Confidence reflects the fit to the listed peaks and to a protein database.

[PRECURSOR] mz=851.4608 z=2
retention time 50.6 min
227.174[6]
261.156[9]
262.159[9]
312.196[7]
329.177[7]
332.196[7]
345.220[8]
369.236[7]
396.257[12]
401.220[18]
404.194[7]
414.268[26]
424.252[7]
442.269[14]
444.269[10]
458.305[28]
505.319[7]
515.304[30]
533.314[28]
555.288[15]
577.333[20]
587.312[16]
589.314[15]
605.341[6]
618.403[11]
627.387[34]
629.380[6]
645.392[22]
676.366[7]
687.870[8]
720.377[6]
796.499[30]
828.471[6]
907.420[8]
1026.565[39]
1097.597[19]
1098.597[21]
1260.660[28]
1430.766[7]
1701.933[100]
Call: SLAGLYADDPQLLLGR
Estimated probability: 0.99
Chemical formula: C76H124N20O24 | Theoretical neutral mass: 1700.9097 Da | Share of listed intensity explained: 38% | Bonds covered: 8 of 15
Peak annotations: 345.22 = y3; 458.31 = y4; 796.50 = y7; 1026.57 = y9; 1097.60 = y10; 1260.66 = y11; 1430.77 = y13; 329.18 = b4; 442.27 = b5; 605.34 = b6; 676.37 = b7; 424.25 = b5-H2O; 587.31 = b6-H2O; 577.33 = a6; 1098.60 = y10 isotope

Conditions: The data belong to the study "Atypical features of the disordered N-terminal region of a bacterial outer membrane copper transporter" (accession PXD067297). The sample was prepared from Caulobacter vibrioides NA1000. Sample details: strain: NA1000; medium: PYE. Protease: trypsin. The mass spectrometer was timsTOF Pro.